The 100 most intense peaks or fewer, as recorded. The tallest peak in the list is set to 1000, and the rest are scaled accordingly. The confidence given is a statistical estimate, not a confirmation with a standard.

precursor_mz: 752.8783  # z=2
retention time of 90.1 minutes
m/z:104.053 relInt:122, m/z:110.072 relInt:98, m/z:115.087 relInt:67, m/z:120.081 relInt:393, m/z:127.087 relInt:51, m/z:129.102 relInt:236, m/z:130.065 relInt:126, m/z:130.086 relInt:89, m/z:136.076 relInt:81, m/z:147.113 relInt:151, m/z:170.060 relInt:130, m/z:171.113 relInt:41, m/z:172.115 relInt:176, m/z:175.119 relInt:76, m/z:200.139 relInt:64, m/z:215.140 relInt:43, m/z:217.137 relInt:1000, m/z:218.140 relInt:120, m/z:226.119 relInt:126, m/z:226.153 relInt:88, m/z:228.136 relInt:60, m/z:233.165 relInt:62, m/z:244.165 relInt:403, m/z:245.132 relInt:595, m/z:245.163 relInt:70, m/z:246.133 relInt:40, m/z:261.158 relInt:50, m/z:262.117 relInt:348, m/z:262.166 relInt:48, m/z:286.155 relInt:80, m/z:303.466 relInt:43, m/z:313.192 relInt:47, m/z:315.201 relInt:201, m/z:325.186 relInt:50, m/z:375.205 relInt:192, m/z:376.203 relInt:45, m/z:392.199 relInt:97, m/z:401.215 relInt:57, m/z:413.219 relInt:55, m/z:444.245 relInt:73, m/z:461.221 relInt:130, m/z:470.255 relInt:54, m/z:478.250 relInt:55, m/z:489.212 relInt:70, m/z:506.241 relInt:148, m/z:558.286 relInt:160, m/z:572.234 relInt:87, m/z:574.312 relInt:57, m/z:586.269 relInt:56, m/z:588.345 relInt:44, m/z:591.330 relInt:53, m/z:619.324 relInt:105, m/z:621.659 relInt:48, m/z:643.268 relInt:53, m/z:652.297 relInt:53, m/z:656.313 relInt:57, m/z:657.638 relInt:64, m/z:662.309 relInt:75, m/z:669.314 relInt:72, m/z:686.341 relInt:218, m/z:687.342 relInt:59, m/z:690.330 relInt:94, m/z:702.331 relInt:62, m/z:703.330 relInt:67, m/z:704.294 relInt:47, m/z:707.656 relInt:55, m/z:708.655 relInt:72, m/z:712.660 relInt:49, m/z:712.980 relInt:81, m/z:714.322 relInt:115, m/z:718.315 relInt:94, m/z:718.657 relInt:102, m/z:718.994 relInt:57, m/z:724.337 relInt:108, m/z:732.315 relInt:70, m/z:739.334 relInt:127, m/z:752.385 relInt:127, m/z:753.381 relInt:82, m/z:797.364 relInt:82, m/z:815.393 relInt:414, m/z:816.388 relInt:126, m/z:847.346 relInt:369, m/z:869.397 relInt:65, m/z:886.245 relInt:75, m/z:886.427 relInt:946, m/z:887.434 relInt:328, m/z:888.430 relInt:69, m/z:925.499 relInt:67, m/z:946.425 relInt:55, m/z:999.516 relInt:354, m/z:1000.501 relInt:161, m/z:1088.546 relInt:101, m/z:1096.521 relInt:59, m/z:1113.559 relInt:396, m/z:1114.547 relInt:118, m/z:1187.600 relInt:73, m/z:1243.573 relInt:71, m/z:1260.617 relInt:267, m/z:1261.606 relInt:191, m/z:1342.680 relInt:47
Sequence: MLFNLAEQNEAPK, 0.99
Modified residues: none | Molecular formula: C66H105N17O21S | Theoretical neutral mass: 1503.7392 Da | Mass error: +1.9 ppm | Intensity explained: 62% | Source protein: Amino acid permease (BATR1942_13050, A0ABM5M0G6) | Residues whose order the peaks leave open: M1-L2
Annotated peaks: 147.113 (y1); 244.165 (y2); 315.201 (y3); 444.245 (y4); 558.286 (y5); 686.341 (y6); 815.393 (y7); 886.427 (y8); 999.516 (y9); 1113.559 (y10); 1260.617 (y11); 245.132 (b2); 392.199 (b3); 506.241 (b4); 619.324 (b5); 129.102 (y1-H2O); 130.086 (y1-NH3); 226.153 (y2-H2O); 669.314 (y6-NH3); 869.397 (y8-NH3); 1096.521 (y10-NH3); 489.212 (b4-NH3); 1243.573 (b11-H2O); 217.137 (a2); 478.250 (a4); 591.330 (a5); 200.139 (internal NL-CO); 228.136 (internal NL); 233.165 (internal LF-CO); 261.158 (internal LF); 262.117 (internal FN); 375.205 (internal LFN); 104.053 (immonium M); 120.081 (immonium F); 218.140 (a2 M+1); 246.133 (b2 M+1); 687.342 (y6 M+1); 887.434 (y8 M+1); 888.430 (y8 M+2)

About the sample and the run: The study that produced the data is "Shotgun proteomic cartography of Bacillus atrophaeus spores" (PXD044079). Source species: Bacillus atrophaeus ATCC 9372. Recorded for this sample: strain: ATCC 9372; material: spores; extract: SDS-PAGE single band, trypsin digest. Peptides were produced with trypsin as the protease. The instrument was Q Exactive HF.